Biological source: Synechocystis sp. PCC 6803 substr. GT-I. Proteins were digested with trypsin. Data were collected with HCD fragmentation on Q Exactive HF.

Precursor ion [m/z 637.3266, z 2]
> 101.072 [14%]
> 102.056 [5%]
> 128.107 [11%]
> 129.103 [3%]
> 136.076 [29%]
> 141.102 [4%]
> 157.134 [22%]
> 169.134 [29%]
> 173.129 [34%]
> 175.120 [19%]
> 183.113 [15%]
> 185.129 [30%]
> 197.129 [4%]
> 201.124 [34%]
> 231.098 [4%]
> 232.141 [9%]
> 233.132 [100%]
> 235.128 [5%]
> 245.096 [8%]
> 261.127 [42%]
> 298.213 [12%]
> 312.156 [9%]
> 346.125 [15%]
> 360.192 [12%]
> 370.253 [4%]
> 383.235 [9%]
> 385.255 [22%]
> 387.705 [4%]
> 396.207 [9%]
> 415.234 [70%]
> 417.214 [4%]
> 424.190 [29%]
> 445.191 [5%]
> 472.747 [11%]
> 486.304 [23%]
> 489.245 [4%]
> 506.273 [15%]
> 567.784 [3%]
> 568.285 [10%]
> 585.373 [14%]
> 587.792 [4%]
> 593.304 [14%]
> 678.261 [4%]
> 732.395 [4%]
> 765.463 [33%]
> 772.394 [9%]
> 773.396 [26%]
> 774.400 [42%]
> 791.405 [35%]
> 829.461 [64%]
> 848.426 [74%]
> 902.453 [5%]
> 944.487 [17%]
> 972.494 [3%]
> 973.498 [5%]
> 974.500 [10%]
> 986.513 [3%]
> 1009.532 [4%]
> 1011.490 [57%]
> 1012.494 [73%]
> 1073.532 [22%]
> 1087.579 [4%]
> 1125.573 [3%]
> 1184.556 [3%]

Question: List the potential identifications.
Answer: VTEDPM[Oxidation]VTPLR (confidence 99%)

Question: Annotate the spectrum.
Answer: 102.056 is Imm-E; 173.129 is a2; 175.120 is y1; 183.113 is b2-H2O; 201.124 is b2; 312.156 is b3-H2O; 346.125 is internal TED; 383.235 is y7-CH4SO^2; 385.255 is y3; 415.234 is y7^2; 445.191 is b4; 472.747 is y8^2; 486.304 is y4; 585.373 is y5; 587.792 is y10^2; 765.463 is y7-CH4SO; 829.461 is y7; 944.487 is y8; 1009.532 is y9-CH4SO; 1073.532 is y9

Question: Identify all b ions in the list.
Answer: b2 and b4.

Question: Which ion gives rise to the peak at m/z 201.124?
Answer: Identity of m/z 201.124: b2 - the first 2 residues (VT), charge 1+.

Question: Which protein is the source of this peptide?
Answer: NAD(P)H-quinone oxidoreductase subunit I (ndhI, P26525), residues 150 to 160.